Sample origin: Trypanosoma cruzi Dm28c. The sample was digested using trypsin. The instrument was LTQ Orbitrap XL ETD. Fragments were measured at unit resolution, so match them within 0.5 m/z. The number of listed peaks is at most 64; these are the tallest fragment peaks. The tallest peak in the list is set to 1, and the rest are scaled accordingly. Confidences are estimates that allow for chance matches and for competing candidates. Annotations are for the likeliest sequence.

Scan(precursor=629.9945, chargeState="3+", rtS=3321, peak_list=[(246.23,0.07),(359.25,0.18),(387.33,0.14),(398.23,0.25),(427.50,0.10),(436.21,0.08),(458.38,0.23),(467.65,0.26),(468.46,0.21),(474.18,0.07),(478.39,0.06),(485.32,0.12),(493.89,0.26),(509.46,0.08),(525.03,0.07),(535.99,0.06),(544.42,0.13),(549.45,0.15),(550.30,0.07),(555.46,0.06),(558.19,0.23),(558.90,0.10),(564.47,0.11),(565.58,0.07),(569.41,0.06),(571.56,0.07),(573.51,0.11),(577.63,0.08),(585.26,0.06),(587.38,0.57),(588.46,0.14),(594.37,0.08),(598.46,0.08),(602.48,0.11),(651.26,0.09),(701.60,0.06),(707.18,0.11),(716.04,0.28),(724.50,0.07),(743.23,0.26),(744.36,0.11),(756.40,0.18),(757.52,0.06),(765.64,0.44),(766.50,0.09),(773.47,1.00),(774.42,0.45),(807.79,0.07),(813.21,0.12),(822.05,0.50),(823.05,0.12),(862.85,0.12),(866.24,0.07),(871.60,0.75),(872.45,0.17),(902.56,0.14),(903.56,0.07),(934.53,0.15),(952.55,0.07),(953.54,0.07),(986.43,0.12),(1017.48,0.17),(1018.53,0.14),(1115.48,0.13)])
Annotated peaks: 246.23 y2, 359.25 y3, 458.38 y4, 587.38 y5, 773.47 y6, 387.33 y6++, 902.56 y7, 1017.48 y8, 509.46 y8++, 573.51 y9++, 398.23 b4, 485.32 b5, 436.21 b8++, 986.43 b9, 493.89 b9++, 1115.48 b10, 558.19 b10++, 651.26 b11++, 716.04 b12++, 765.64 b13++, 822.05 b14++, 871.60 b15++, 569.41 y5-H2O, 564.47 y9-H2O++, 549.45 b10-H2O++, 756.40 y6-NH3 or b13-H2O++, 588.46 y5 13C, 774.42 y6 13C, 903.56 y7 13C
Best candidate: KGVLSEEQDEWEVLVK [confident, 99%]
Modifications: none
Calculated mass: 1886.9626 Da
Intensity explained: 66%
Bonds covered: 11 of 15
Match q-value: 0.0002
Taxon: Trypanosoma cruzi
Order not shown by the fragments: K1-L4